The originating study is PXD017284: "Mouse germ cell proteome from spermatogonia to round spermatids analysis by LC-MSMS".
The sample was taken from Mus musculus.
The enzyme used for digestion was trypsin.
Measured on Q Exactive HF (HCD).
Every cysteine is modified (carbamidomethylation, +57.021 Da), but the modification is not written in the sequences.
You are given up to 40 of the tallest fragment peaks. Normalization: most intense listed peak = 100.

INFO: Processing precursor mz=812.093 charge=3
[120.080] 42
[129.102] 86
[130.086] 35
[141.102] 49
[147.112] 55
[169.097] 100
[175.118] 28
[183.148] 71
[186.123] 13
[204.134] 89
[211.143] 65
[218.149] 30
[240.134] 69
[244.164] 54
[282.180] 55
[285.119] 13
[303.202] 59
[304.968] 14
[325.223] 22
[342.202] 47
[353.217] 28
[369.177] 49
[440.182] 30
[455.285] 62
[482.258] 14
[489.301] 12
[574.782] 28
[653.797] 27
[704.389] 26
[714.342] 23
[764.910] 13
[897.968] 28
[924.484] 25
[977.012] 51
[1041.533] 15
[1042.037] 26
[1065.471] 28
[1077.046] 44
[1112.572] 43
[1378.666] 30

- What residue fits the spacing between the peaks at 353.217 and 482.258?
  Observed 129.041, residue mass 129.043, matched to glutamate (E).

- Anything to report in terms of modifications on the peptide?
  No, none.

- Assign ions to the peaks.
  129.102 = y1-H2O | 130.086 = y1-NH3 | 141.102 = internal PA-CO | 147.112 = y1 | 169.097 = internal PA | 183.148 = a2 | 186.123 = y2-H2O | 204.134 = y2 | 211.143 = b2 | 240.134 = internal PAA | 282.180 = b3 | 303.202 = y3 | 325.223 = a4 | 353.217 = b4 | 369.177 = internal PAAE | 482.258 = b5 | 489.301 = y5 | 704.389 = y7 | 764.910 = b16++ | 924.484 = b10 | 977.012 = y20++ | 1041.533 = y21++ | 1042.037 = y21++ 13C | 1077.046 = y22++ | 1112.572 = y23++

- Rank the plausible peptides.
  #1 LPAAESAAGRPPPAELMASQSVVGK: 99%

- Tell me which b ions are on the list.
  b2, b3, b4, b5, b10 and b16.

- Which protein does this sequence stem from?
  4930432K09Rik protein (Prr27, Q3SYJ2), residues 287 to 311.

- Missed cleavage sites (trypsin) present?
  No.

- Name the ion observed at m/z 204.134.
  What appears at m/z 204.134 is y2, namely the last 2 residues (GK), charge 1+.